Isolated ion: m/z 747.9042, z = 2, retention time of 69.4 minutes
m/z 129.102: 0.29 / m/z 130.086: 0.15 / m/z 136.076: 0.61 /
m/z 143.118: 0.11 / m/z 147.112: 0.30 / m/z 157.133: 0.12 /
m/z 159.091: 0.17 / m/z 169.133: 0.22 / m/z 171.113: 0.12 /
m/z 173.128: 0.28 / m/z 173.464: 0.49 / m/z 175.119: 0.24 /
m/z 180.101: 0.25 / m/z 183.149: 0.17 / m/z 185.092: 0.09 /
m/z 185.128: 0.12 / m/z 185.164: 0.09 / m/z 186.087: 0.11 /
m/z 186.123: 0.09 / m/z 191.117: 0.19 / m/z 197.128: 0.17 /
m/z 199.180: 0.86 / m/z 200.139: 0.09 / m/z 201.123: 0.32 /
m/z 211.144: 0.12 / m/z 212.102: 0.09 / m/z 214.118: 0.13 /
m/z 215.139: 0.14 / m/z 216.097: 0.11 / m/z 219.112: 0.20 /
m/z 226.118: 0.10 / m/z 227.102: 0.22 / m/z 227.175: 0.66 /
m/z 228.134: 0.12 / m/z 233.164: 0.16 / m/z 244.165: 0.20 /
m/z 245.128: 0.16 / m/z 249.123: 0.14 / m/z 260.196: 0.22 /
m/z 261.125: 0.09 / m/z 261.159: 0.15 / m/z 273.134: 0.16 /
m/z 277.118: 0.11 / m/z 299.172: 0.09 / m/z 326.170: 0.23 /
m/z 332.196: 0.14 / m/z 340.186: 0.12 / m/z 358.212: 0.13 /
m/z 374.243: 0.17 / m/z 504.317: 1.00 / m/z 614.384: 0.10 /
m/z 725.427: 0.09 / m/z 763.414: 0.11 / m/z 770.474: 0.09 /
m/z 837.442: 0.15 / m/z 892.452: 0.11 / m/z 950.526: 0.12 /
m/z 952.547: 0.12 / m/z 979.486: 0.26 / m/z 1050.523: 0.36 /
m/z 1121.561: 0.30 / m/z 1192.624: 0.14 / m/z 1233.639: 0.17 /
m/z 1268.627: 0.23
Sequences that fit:
1. ILFAASEC[+57.0215]VPFIK - almost certain
Modified residues: carbamidomethylation on C8; Chemical formula: C71H111N15O18S; Monoisotopic mass: 1493.7952 Da; Explained intensity: 40%; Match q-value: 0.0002; Stretches of unproven order: C8-V9, P10-F11
Labelled peaks:
129.102: y1-18
130.086: y1-17
147.112: y1
199.180: a2
227.175: b2
260.196: y2
332.196: internal LFA
358.212: internal PFI
374.243: b3
504.317: y4
763.414: y6
892.452: y7
979.486: y8
1050.523: y9
1121.561: y10
1268.627: y11

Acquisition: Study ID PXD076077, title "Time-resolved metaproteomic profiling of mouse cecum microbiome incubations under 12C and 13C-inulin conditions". Digest: trypsin. Acquisition details: instrument Orbitrap Fusion, fragmentation HCD.